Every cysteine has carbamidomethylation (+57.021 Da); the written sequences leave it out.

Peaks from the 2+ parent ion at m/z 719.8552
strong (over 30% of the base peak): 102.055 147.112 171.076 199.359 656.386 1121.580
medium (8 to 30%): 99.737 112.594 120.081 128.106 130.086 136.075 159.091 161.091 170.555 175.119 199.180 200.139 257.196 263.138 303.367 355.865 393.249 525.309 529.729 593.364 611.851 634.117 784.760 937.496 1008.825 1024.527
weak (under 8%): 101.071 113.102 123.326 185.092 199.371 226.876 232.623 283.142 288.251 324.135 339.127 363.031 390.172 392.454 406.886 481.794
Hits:
#1 TSEPSNTETVFVK [99%]
Modifications: none; Elemental formula: C62H99N15O24; Explained intensity: 33%; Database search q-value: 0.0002; Organism: Schistosoma mansoni; Measured neutral mass: 1437.696 Da
Assigned peaks:
147.112 → y(1)
393.249 → y(3)
593.364 → y(5)
937.496 → y(8)
1024.527 → y(9)
1121.580 → y(10)
130.086 → y(1)-17
171.076 → b(2)-18
161.091 → a(2)
102.055 → E immonium
120.081 → F immonium

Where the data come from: Sample: Schistosoma mansoni. Sample conditions: material: esophageal fragment of adult worm; time: adult, 45 days after mouse infection. enzyme=trypsin. For these measurements the instrument was Q Exactive HF.